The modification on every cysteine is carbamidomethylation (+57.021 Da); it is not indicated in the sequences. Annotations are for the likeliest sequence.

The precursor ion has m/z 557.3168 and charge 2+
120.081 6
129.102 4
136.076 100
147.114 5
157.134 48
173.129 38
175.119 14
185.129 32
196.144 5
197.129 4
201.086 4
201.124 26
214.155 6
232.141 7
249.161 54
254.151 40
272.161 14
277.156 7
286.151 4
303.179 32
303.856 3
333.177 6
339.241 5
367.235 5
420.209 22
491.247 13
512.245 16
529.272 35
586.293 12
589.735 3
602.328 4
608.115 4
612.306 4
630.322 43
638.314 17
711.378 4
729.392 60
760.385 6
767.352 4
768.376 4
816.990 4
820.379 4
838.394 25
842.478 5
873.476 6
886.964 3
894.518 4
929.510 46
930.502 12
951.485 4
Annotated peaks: 175.119 (y1+), 303.179 (y2+), 529.272 (y4+), 630.322 (y5+), 729.392 (y6+), 842.478 (y7+), 929.510 (y8+), 185.129 (b2+), 272.161 (b3+), 286.151 (y2-NH3+), 512.245 (y4-NH3+), 612.306 (y5-H2O+), 711.378 (y6-H2O+), 254.151 (b3-H2O+), 367.235 (b4-H2O+), 157.134 (a2+), 173.129 (int. LS-CO), 201.124 (int. LS)
Peptide matches:
1) ALSIVTPEQR [0.99]
Monoisotopic mass: 1112.6190 Da | Cleavages seen: 7 of 9 | Neutral mass: 1112.619 Da | Stretches of unproven order: A1-L2, P7-E8

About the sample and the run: Sample source (organism): Neurospora crassa. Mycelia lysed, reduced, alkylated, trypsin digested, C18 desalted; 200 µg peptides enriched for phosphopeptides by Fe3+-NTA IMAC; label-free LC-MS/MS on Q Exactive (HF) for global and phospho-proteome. Sample conditions: strain: FGSC 2489; genotype: wild type; medium: Vogel's salts, pre-grown on 2% sucrose; treatment: D-xylose; dose: 2 mM; time: 2 minute. Enzyme used for proteolysis: trypsin.